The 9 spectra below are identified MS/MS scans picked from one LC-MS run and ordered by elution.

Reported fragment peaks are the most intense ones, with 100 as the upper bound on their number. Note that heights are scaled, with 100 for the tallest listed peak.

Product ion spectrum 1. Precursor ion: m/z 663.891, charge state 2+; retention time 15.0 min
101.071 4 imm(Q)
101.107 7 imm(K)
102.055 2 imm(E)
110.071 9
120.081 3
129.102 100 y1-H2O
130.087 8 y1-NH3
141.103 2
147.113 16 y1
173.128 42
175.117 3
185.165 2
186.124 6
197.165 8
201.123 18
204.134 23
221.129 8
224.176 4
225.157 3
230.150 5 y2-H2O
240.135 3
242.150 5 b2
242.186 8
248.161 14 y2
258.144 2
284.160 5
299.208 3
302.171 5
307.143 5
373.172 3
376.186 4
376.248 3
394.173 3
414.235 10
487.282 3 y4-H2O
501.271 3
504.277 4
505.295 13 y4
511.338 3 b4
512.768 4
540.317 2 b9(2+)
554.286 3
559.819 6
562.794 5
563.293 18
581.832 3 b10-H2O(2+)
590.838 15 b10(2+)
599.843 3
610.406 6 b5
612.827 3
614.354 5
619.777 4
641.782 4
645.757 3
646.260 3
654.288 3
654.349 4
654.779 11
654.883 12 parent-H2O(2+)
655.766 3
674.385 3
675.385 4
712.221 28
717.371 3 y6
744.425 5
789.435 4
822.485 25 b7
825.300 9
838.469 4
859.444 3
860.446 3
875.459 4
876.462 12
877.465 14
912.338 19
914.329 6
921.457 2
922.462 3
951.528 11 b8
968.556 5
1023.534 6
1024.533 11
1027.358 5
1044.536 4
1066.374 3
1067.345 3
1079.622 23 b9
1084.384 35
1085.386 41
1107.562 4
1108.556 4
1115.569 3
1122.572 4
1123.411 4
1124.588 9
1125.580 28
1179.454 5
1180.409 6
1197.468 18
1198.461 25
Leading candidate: IQLRVPDEKTK
Probability: 99%
Chemical formula: C58H103N17O18
Theoretical neutral mass: 1325.7667 Da
Source protein: ROK family protein (Amuc_0590, B2UPF0)
Taxon: Akkermansia muciniphila
Likely also present: TVTFSNGLKGDGK, 2+, precursor 662.35. Ions: 201.12 (b2), 204.13 (y2), 302.17 (b3), 376.19 (y4), 504.28 (y5), 674.39 (y7), 875.46 (y9)

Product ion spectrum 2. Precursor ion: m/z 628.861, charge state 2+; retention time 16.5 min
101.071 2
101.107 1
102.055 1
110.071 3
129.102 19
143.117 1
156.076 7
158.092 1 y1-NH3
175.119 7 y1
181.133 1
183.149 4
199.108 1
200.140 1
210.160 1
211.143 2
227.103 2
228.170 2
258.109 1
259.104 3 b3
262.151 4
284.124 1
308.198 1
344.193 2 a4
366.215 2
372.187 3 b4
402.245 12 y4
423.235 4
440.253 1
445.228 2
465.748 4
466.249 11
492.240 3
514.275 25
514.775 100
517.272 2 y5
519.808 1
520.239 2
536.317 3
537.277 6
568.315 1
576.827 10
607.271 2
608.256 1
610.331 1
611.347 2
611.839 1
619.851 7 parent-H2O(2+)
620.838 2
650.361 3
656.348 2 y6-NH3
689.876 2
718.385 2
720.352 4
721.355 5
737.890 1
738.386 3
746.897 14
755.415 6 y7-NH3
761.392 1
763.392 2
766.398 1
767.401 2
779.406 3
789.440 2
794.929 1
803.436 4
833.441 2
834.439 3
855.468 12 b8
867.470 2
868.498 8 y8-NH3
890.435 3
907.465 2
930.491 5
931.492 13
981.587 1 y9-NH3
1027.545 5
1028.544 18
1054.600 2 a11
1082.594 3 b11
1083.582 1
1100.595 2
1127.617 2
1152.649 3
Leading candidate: GSNIIVRDGGLR
Probability: 90%
Chemical formula: C52H93N19O17
Theoretical neutral mass: 1255.6997 Da
Source protein: Multifunctional fusion protein (murB, B2UPW2)
Taxon: Akkermansia muciniphila
Likely also present: KVPPIIDTESR, 2+, precursor 627.86. Ions: 228.17 (b2), 262.15 (y2), 492.24 (y4), 607.27 (y5), 720.35 (y6), 833.44 (y7), 930.49 (y8), 1027.55 (y9)

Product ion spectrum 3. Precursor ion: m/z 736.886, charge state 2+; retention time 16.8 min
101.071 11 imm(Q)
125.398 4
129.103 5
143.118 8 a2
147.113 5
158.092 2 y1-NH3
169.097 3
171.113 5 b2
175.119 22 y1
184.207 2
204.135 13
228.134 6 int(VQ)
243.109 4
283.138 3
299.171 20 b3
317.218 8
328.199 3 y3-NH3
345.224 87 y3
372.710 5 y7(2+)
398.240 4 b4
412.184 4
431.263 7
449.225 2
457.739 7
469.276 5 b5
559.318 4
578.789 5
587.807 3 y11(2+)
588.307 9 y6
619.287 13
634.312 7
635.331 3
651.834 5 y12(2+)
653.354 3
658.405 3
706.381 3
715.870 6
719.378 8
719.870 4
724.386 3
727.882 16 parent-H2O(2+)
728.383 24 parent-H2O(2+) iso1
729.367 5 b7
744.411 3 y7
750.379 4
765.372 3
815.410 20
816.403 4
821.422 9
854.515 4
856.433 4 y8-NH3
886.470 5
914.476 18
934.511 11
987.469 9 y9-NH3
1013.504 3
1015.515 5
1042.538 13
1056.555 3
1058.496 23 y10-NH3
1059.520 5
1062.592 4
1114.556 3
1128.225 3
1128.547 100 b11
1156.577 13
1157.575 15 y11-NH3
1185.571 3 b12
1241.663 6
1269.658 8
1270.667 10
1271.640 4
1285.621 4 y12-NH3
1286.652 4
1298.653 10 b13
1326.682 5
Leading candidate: AVQVAMERGADGIR
Probability: 99%
Chemical formula: C60H105N21O20S
Theoretical neutral mass: 1471.7565 Da
Source protein: Small ribosomal subunit protein uS3 (rpsC, B2UMT3)
Taxon: Akkermansia muciniphila
Likely also present: RMTTEPVVQNLGK, 2+, precursor 736.90. Ions: 147.11 (y1), 204.14 (y2), 317.22 (y3), 431.26 (y4), 559.32 (y5), 619.29 (b5), 815.41 (b7), 854.52 (y8), 914.48 (b8), 1042.54 (b9), 1156.58 (b10), 1269.66 (b11), 1326.68 (b12)

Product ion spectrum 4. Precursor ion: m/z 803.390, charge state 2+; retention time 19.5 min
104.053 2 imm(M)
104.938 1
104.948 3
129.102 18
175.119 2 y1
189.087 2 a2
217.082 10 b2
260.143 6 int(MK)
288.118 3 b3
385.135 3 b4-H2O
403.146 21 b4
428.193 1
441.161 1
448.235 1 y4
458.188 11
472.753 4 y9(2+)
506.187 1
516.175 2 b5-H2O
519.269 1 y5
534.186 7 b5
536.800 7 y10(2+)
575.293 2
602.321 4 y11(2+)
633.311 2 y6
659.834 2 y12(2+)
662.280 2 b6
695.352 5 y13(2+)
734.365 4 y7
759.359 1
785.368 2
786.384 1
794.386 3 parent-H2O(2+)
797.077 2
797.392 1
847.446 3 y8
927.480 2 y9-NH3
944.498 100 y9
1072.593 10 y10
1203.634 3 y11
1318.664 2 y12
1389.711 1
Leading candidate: SEADMKPLTNAAVCR
Probability: 99%
Chemical formula: C65H112N20O23S2
Theoretical neutral mass: 1604.7651 Da
Source protein: DNA topoisomerase (Amuc_0898, B2UQJ6)
Taxon: Akkermansia muciniphila

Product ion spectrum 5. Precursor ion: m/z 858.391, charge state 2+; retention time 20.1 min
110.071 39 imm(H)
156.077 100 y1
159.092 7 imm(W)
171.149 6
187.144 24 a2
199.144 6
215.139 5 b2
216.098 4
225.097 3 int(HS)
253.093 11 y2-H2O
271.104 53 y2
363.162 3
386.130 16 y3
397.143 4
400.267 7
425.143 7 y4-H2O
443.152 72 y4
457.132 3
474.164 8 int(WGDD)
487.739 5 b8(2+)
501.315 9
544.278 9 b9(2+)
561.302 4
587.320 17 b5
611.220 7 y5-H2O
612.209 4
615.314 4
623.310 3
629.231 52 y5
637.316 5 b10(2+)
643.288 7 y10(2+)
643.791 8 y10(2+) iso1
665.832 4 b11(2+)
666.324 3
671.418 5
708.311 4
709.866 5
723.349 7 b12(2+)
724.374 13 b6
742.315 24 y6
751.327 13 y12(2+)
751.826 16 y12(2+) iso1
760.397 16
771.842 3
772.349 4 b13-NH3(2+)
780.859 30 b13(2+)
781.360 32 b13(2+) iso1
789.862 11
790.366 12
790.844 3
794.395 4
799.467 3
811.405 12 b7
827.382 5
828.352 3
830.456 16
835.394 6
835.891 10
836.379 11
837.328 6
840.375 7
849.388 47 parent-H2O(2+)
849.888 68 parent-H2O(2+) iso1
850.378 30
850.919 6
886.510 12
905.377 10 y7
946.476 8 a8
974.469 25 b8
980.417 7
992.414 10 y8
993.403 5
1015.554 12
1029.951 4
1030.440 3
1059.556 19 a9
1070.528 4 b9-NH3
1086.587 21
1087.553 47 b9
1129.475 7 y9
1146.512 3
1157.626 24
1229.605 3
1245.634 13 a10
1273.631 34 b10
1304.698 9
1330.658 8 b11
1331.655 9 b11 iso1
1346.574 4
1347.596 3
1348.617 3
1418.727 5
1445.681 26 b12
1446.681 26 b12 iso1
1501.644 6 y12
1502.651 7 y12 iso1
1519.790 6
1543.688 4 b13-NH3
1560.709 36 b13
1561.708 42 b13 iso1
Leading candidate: TISERHSYLWGDDH
Probability: 99%
Chemical formula: C75H106N22O25
Theoretical neutral mass: 1714.7699 Da
Source protein: Uncharacterized protein (Amuc_0743, B2UQ44)
Taxon: Akkermansia muciniphila

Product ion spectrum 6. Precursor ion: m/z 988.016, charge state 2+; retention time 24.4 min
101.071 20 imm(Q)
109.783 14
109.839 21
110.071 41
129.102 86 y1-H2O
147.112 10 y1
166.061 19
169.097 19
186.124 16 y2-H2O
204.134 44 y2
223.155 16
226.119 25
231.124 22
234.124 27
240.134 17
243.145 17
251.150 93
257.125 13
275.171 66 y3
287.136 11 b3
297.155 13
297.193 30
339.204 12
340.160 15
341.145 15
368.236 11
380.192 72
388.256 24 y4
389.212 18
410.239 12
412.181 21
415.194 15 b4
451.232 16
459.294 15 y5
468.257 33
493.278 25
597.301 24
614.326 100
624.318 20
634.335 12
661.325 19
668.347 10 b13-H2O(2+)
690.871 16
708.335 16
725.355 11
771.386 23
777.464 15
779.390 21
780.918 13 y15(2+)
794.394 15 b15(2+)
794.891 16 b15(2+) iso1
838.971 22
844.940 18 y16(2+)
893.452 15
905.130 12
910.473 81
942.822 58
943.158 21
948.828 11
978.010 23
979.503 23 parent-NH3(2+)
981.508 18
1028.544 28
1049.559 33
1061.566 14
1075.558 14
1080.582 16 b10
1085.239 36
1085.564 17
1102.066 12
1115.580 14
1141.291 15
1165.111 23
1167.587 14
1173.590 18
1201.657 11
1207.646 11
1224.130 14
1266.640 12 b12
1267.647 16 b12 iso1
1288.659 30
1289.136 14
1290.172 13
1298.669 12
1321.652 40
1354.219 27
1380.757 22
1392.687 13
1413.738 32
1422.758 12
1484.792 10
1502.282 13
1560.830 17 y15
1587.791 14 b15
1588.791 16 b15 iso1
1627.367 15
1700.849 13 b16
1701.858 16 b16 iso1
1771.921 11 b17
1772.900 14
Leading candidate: SAQQPAVRLEGESYALAGK
Probability: 99%
Chemical formula: C85H139N25O29
Theoretical neutral mass: 1974.0171 Da
Source protein: Carboxynorspermidine/carboxyspermidine decarboxylase (Amuc_1657, B2UM32)
Taxon: Akkermansia muciniphila

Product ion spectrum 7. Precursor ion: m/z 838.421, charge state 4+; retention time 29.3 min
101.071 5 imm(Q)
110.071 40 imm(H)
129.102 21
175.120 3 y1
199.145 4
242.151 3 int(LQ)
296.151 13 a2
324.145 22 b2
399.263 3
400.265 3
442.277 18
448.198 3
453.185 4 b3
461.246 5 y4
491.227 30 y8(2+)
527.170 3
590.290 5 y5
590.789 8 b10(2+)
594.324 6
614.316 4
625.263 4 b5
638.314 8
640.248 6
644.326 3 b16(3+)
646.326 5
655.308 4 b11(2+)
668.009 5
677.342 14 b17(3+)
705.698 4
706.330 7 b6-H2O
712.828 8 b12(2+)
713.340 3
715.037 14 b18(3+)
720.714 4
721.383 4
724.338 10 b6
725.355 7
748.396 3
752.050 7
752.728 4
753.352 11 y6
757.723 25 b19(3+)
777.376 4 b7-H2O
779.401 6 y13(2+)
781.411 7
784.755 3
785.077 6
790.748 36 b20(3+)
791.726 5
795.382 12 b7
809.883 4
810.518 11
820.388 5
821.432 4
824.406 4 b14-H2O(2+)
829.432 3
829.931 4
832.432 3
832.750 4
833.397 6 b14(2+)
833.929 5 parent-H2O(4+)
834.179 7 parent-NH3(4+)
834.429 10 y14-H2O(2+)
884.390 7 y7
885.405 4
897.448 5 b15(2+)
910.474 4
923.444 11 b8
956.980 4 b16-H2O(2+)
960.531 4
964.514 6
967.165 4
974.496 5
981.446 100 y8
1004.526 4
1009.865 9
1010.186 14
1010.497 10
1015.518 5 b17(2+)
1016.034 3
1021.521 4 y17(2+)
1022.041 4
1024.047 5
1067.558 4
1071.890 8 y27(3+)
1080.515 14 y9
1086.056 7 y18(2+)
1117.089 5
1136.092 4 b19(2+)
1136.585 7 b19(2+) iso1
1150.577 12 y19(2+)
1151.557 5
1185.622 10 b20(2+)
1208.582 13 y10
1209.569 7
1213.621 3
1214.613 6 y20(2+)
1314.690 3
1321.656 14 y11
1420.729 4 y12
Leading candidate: HWEATVAQKEEDLQKHVLQVPMYEQASR
Probability: 99%
Chemical formula: C147H228N42O46S
Theoretical neutral mass: 3349.6514 Da
Source protein: Capsular exopolysaccharide family (Amuc_1413, B2UKW3)
Taxon: Akkermansia muciniphila

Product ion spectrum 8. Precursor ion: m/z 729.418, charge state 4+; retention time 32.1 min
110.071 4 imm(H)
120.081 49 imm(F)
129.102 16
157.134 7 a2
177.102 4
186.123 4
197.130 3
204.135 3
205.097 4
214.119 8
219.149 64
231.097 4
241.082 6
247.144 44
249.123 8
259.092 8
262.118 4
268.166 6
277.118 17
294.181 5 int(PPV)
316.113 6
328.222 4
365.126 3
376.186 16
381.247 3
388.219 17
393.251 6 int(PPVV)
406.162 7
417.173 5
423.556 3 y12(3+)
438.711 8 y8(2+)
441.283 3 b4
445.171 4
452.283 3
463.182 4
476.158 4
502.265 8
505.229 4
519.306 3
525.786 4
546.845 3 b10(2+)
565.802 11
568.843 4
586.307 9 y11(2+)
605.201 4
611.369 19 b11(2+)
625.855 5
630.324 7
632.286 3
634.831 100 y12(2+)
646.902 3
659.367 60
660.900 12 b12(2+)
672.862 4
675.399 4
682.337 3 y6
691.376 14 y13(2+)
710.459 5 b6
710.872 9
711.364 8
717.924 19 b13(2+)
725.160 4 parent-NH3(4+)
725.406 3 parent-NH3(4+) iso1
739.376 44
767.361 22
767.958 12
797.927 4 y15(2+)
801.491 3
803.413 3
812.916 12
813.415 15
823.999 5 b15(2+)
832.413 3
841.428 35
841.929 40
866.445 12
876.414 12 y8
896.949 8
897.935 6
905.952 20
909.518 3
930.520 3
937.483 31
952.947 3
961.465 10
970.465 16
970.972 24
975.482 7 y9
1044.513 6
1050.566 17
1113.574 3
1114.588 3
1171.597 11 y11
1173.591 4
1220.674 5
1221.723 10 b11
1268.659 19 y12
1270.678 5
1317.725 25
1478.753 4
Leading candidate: ALKQLRPLTAEVNVLPPVVHGSAMFAR
Probability: 90%
Chemical formula: C132H220N38O34S
Theoretical neutral mass: 2913.6375 Da
Source protein: Polyribonucleotide nucleotidyltransferase (pnp, B2UNA9)
Taxon: Akkermansia muciniphila
Likely also present: VFEEGFGCPGLIAVHQNPSGK, 3+, precursor 729.36. Ions: 204.14 (y2), 247.14 (b2), 376.19 (b3), 388.22 (y4), 502.27 (y5), 505.23 (b4), 630.32 (y6), 866.45 (y8), 937.48 (y9), 1050.57 (y10), 1220.67 (y12), 1317.73 (y13)

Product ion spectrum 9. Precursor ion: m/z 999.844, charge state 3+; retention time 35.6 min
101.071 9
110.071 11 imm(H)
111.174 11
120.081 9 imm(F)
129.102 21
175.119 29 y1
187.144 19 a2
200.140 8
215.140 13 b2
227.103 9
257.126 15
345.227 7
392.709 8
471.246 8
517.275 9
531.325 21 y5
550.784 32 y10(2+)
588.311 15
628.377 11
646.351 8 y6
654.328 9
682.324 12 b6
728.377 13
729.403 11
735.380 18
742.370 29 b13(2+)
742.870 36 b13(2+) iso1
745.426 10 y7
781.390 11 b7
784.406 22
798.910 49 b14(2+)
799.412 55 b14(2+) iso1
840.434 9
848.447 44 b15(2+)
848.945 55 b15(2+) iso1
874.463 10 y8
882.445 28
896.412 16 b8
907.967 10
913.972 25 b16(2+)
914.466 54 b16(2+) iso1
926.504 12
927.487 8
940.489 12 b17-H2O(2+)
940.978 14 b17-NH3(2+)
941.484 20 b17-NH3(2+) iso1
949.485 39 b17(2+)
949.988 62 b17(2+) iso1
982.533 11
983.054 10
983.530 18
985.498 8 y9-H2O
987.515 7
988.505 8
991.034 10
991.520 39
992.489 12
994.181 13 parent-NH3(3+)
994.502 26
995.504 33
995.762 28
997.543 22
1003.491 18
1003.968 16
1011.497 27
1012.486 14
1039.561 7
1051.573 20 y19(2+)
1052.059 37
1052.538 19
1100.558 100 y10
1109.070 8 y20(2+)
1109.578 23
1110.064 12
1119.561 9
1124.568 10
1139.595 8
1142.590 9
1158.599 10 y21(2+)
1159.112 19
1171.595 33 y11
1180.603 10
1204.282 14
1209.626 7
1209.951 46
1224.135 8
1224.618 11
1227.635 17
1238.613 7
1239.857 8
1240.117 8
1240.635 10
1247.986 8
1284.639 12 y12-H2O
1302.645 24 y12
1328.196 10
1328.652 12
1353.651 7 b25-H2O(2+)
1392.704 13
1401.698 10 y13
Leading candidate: TLESNHVDFRNGLLVMAPEEVDSAVVR
Probability: 99%
Chemical formula: C129H209N37O43S
Theoretical neutral mass: 2996.5026 Da
Source protein: Exopolysaccharide biosynthesis polyprenyl glycosylphosphotransferase (Amuc_0968, B2UQR5)
Taxon: Akkermansia muciniphila

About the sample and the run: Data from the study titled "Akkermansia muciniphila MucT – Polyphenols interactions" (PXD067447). organism=Akkermansia muciniphila ATCC BAA-835. Sample details: strain: MucT (ATCC BAA-835); material: cells; medium: basal medium; treatment: vehicle control; time: 21 h. Digestion of the proteins employed trypsin. The mass spectrometer used was Orbitrap Exploris 480, with HCD as the fragmentation method.